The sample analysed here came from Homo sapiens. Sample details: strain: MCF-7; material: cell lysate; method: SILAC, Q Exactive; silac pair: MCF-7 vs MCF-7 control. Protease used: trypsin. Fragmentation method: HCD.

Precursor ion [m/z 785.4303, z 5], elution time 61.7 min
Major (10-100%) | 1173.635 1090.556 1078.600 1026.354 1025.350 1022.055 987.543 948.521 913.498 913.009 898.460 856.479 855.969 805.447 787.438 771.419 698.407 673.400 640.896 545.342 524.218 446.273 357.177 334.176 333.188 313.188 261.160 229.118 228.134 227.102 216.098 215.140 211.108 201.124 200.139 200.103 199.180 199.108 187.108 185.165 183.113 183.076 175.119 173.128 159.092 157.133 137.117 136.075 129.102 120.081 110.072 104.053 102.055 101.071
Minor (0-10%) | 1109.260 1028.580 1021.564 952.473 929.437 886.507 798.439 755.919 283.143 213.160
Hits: {"NLEPEWAAAASEVKEQTKGKVKLAAVDATVNQVLASR as its M+1 isotope": 0.90}
Formula: C171H285N49O56; Calculated monoisotopic mass: 3921.0960 Da; Source protein: Protein disulfide-isomerase A6 (PDIA6, Q15084); Residues: 195-231; Organism: Homo sapiens
Ions assigned: imm Q (101.071), imm E (102.055), imm W (159.092), y1 (175.119), a2 (200.139), b2-NH3 (211.108), b2 (228.134), y3 (333.188), b3 (357.177), y4 (446.273), y5 (545.342), y6 (673.400), y15-NH3++ (755.919), y7 (787.438), y8 (886.507), y11 (1173.635)